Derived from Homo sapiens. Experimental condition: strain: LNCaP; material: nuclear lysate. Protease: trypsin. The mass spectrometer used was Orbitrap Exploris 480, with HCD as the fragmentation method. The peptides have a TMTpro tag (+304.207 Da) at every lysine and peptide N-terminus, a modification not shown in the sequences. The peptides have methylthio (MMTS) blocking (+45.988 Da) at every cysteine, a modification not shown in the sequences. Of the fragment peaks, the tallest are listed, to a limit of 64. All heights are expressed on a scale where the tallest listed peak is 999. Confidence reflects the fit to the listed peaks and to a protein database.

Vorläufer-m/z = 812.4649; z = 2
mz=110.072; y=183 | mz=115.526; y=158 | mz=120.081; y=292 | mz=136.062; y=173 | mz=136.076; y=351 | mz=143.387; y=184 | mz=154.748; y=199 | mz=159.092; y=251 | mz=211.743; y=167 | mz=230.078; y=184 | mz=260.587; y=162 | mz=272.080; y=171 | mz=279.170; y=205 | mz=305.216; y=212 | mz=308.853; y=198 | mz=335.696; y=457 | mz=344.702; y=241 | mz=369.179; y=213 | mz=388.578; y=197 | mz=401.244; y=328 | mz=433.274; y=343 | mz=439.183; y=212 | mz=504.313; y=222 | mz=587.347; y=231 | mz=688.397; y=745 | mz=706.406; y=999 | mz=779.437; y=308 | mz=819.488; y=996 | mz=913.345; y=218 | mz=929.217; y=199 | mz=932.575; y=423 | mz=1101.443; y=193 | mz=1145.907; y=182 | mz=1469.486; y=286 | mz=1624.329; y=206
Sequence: QATTIIADNIIF
Confidence in the match: confident
PTMs: only the fixed ones | Chemical formula: C68[13C]7H123N15[15N]2O22 | Theoretical neutral mass: 1622.9204 Da | Precursor error: -3.2 ppm | Explained intensity: 47% | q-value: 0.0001
Peak annotations:
m/z 120.081: imm(F)
m/z 230.078: internal-DN
m/z 279.170: y2
m/z 305.216: whole tag
m/z 433.274: b1
m/z 504.313: b2
m/z 587.347: b3-18
m/z 688.397: b4-18
m/z 706.406: b4
m/z 819.488: b5
m/z 932.575: b6